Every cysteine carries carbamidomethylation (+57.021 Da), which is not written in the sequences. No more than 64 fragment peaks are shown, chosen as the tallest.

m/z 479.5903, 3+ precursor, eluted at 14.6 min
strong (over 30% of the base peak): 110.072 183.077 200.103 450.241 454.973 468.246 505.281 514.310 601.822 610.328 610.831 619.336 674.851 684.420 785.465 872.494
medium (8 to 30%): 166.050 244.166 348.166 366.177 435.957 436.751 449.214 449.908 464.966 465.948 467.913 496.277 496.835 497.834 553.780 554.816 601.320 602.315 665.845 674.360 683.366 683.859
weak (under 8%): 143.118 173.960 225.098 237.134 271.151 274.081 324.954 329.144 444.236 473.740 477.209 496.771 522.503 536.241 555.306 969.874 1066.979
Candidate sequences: {"AQEVHSTGINRPK": 0.99}
Modified residues: none | Monoisotopic mass: 1435.7532 Da | Precursor error: -2.9 ppm | Source protein: Retinoblastoma-like protein 1 (RBL1, P28749) | Protein's organism: Homo sapiens
Identified fragments: 619.34 y11^2 | 674.85 y12-NH3^2 | 505.28 y9^2 | 872.49 y8 | 610.83 y11-H2O^2+i | 200.10 b2 | 183.08 b2-NH3 | 684.42 y6 | 785.47 y7 | 610.33 y11-H2O^2 | 514.31 y4 | 110.07 immonium H | 554.82 y10^2 | 366.18 int. EVH | 496.28 y9-H2O^2 | 348.17 int. EVH-H2O | 683.37 y12^2 | 436.75 y8^2 | 674.36 y12-H2O^2 | 244.17 y2 | 496.77 y9-NH3^2 | 225.10 int. HS | 329.14 b3 | 237.13 int. VH | 271.15 int. NR

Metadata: The sample was taken from Homo sapiens. The proteins underwent trypsin digestion. Fragmentation | HCD.